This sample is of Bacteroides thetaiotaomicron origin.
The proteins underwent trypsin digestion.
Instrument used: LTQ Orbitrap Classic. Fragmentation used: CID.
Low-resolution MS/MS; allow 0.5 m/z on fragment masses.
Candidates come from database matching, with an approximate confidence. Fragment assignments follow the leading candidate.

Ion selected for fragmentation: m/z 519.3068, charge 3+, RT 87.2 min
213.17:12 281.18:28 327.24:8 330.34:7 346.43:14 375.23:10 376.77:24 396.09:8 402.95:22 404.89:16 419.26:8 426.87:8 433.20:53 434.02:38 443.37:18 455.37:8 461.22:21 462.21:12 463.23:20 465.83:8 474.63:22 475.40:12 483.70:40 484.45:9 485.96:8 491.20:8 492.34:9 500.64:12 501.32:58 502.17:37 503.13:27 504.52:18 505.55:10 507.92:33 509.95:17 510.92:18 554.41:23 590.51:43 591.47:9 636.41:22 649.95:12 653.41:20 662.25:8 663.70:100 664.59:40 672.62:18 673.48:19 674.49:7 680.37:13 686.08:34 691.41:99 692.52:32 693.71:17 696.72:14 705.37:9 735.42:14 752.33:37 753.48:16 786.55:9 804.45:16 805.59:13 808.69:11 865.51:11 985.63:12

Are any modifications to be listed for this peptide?
Nope.

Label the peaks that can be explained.
461.22 is y4, 590.51 is y5 +E, 691.41 is y6 +T, 346.43 is y6 2+, 804.45 is y7 +L, 402.95 is y7 2+, 672.62 is y13 2+, 213.17 is b2 +VL, 455.37 is b5 +NAG, 554.41 is b6 +V, 653.41 is b7 +V, 752.33 is b8 +V, 376.77 is b8 2+, 865.51 is b9 +L, 433.20 is b9 2+, 483.70 is b10 2+ +T, 705.37 is b14 2+, 330.34 is y3-NH3, 327.24 is b3 or b7 2+, 443.37 is y4-H2O or y8-H2O 2+, 591.47 is y5 iso1, 692.52 is y6 iso1, 753.48 is b8 iso1

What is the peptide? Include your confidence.
- VLNAGVVVLTENSLK, probability 99%

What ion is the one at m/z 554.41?
At m/z 554.41 the ion is b6, which denotes the first 6 residues (VLNAGV), charge 1+.

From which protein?
Large ribosomal subunit protein uL4 (rplD, Q8A477), residues 187 to 201.